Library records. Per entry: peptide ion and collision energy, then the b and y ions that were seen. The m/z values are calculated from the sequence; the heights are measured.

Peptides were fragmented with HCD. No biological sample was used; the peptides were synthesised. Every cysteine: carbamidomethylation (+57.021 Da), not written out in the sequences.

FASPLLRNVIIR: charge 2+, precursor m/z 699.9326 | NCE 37
175.12 Th, 999 y1
219.11 Th, 666 b2
288.20 Th, 83 y2
306.14 Th, 166 b3
401.29 Th, 83 y3
500.36 Th, 83 y4
547.36 Th, 208 y9++
590.88 Th, 83 y10++
614.40 Th, 250 y5
626.40 Th, 42 y11++
785.47 Th, 42 b7
899.51 Th, 83 b8
998.58 Th, 166 b9
1111.66 Th, 250 b10
1224.75 Th, 166 b11

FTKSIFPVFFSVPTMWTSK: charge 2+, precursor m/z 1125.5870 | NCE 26
335.19 Th, 166 y3
377.22 Th, 55 b3
464.25 Th, 222 b4
521.27 Th, 166 y4
577.33 Th, 444 b5
724.40 Th, 999 b6
850.41 Th, 611 y7
920.52 Th, 111 b8
1001.53 Th, 166 y17++
1036.51 Th, 222 y9
1067.59 Th, 166 b9
1183.58 Th, 222 y10
1214.66 Th, 55 b10
1330.65 Th, 166 y11
1400.76 Th, 166 b12
1526.77 Th, 666 y13
1673.84 Th, 222 y14

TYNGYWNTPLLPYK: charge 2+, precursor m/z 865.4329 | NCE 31
147.11 Th, 150 y1
265.12 Th, 160 b2
310.18 Th, 150 y2
407.23 Th, 999 y3
436.18 Th, 90 b4
520.31 Th, 140 y4
730.45 Th, 350 y6
785.33 Th, 40 b6
831.50 Th, 140 y7
945.54 Th, 160 y8
1131.62 Th, 250 y9
1351.70 Th, 80 y11
1465.75 Th, 60 y12